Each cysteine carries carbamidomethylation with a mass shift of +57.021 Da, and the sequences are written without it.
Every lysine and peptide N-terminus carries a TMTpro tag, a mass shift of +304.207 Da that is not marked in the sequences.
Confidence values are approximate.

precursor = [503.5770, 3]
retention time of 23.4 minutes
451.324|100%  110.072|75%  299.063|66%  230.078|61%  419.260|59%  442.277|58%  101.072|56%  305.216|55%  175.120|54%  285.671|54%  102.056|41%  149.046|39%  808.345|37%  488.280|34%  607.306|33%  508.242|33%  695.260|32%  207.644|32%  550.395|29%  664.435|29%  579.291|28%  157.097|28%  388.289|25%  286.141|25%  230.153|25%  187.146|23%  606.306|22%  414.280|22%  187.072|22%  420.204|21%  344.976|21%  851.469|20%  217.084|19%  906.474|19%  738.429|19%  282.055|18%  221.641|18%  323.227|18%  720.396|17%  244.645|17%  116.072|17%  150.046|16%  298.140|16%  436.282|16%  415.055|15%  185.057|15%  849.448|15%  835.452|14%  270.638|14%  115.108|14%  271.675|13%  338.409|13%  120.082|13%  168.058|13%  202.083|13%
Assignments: 175.120 y1 | 420.204 y3 | 695.260 y5 | 808.345 y6 | 442.277 b1 | 221.641 b1 2+ | 285.671 b2 2+ | 414.280 a1 | 101.072 imm. Q | 110.072 imm. H | 305.216 tag ion
Match: HQMLCDMNR
P(correct): 0.99
Modified residues: only the fixed ones
Elemental formula: C54[13C]7H102N18[15N]2O18S3
Calculated monoisotopic mass: 1507.7019 Da
Precursor mass error: +4.8 ppm
Protein: Nicolin-1 (Nicn1, Q9CQM0)
Taxon: Mus musculus
Measured neutral mass: 1507.709 Da
Stretches of unproven order: C5-D6, M7-N8

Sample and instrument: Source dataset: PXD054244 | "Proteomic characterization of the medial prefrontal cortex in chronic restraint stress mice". This one is from Mus musculus. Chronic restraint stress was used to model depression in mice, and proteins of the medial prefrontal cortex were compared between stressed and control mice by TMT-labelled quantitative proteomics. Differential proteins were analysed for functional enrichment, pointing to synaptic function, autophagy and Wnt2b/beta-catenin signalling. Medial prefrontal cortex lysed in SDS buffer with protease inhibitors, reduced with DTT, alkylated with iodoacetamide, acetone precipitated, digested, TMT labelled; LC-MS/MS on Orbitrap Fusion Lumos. Sample details: material: medial prefrontal cortex. The digest was prepared with trypsin. Instrument for these spectra: Orbitrap Fusion Lumos.